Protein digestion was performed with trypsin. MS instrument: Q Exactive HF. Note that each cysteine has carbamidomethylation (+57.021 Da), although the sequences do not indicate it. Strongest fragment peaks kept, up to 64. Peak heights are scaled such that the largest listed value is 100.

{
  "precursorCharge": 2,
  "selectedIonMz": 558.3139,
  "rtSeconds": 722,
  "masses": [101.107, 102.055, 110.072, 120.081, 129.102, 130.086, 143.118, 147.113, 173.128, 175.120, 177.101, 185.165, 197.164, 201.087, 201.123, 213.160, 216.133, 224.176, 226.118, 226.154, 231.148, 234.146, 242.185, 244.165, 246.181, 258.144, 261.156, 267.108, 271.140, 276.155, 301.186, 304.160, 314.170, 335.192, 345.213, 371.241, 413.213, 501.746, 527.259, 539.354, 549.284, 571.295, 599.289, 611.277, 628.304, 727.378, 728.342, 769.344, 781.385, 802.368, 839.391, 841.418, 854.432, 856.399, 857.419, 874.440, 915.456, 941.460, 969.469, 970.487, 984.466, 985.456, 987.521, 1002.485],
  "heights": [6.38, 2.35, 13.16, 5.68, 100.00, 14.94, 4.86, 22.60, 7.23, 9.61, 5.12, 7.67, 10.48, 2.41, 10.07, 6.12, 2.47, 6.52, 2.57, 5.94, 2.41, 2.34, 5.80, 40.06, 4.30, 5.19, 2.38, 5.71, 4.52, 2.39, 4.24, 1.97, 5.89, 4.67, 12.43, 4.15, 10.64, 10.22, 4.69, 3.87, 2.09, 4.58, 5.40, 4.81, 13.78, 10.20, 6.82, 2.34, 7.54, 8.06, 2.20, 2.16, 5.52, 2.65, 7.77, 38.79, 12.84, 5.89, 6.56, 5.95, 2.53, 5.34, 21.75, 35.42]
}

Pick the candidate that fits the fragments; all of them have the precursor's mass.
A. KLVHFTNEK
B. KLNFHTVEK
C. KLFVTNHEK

KLFVTNHEK, labeled C.

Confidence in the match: 99%
Labelled peaks: y1-H2O at 129.102, y7 at 874.440, y1 at 147.113, y8 at 987.521, y1-NH3 at 130.086, y5 at 628.304, Imm-H at 110.072, y3 at 413.213, y6 at 727.378, y7-NH3 at 857.419, b2-H2O at 224.176, a1 at 101.107, b2 at 242.185, Imm-F at 120.081, y2-H2O at 258.144, y5-NH3 at 611.277, y4 at 527.259, b3-H2O at 371.241, y2 at 276.155, Imm-E at 102.055